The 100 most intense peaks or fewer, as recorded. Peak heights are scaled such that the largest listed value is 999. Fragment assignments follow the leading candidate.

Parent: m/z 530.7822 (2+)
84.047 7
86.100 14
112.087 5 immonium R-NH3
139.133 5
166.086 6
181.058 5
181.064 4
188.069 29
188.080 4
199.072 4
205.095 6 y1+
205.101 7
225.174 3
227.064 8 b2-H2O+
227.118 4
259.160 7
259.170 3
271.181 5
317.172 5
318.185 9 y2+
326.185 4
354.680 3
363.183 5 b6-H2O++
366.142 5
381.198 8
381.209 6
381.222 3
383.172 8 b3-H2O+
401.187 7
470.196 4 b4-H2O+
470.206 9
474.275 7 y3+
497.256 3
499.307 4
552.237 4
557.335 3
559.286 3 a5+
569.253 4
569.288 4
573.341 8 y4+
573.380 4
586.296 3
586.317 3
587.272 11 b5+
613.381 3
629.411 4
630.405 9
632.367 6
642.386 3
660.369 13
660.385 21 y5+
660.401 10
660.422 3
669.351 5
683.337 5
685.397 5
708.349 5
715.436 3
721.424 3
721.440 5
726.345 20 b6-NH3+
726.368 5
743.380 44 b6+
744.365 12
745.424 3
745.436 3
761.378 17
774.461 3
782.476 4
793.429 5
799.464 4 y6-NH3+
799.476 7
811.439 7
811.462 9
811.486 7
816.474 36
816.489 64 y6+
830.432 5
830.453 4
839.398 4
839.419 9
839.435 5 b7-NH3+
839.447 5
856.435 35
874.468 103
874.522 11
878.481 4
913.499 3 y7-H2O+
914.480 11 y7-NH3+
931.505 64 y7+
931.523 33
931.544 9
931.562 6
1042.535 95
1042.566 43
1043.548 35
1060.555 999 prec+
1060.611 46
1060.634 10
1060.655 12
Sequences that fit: {"EDRSVRIW": "90%"}
Mods: none
Mass error: +3.5 ppm
Share of listed intensity explained: 60%
Backbone bonds with an ion: 7 of 7
Residues the ladder does not order: none

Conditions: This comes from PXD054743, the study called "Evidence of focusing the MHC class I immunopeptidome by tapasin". Organism(s): Homo sapiens. Conditions of this sample: strain: LCL 721.220; material: B-lymphoblast cell line; genotype: HLA-B*44:05 with tapasin; extract: MHC class I immunoaffinity purified peptides, acid eluted; fraction: 6. Protease: none. Instrument | TripleTOF 5600.